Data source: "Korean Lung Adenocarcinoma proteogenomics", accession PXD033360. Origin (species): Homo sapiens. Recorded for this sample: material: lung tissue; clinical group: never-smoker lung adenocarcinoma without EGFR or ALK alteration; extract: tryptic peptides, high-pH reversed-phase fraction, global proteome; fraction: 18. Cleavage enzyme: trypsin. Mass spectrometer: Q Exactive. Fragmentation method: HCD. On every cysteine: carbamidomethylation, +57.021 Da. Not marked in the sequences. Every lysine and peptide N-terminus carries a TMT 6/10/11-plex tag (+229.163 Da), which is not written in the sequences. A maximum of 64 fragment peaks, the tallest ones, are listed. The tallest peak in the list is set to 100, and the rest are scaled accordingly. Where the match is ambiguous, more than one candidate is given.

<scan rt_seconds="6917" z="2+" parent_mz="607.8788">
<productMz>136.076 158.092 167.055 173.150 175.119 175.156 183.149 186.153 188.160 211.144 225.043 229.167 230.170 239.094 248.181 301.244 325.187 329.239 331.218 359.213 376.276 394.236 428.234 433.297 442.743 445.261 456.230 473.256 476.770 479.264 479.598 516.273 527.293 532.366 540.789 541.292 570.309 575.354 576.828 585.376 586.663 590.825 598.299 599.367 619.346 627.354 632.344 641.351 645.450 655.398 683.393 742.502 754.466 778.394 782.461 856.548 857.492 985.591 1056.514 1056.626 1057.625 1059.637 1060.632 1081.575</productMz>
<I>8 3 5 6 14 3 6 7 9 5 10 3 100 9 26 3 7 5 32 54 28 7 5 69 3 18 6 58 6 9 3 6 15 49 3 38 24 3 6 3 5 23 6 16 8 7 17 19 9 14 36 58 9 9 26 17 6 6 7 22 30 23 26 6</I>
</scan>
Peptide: ENPIVGK (almost certain)
Mods: only the fixed ones; Bonds covered: 6 of 6; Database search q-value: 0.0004; Protein: Ras GTPase-activating protein 2 (RASA2, Q15283); Residues: 842-848; Neutral mass: 1213.743 Da; Order not shown by the fragments: none
Explained peaks: {"376.28": "y1", "433.30": "y2", "532.37": "y3", "645.45": "y4", "742.50": "y5", "856.55": "y6", "359.21": "b1", "473.26": "b2", "570.31": "b3", "683.39": "b4", "782.46": "b5", "456.23": "b2-NH3", "331.22": "a1", "445.26": "a2", "655.40": "a4", "754.47": "a5", "599.37": "parent-NH3^2+", "183.15": "PI-CO internal", "211.14": "PI internal", "325.19": "NPI internal", "230.17": "cleaved tag"}